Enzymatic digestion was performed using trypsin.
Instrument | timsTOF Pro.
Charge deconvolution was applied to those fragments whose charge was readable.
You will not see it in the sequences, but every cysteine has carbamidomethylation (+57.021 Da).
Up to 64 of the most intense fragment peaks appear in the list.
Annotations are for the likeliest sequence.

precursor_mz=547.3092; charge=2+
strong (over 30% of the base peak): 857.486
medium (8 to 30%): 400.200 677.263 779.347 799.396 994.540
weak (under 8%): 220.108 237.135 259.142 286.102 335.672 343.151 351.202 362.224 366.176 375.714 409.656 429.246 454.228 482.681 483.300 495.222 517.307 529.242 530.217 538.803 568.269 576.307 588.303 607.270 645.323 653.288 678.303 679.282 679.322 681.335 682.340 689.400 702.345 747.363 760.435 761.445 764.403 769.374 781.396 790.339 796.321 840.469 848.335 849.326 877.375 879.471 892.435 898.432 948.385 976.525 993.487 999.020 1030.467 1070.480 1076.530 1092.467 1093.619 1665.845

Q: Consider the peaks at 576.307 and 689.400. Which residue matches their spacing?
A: They sit 113.093 apart, and that matches leucine or isoleucine (L/I) (residue mass 113.084).

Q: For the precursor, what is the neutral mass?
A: With 1.00728 as the proton mass, (m/z − 1.00728) × 2 = 1092.604 Da.

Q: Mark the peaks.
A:
576.31: y5
689.40: y6 +L
760.44: y7 +A
857.49: y8 +P
429.25: y8++
994.54: y9 +H
237.14: b2 +VH
259.14: y2-NH3
840.47: y8-NH3
976.53: y9-H2O
538.80: parent-NH3++
1093.62: parent

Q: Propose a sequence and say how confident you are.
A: {"VHPALNVSTR": "99%"}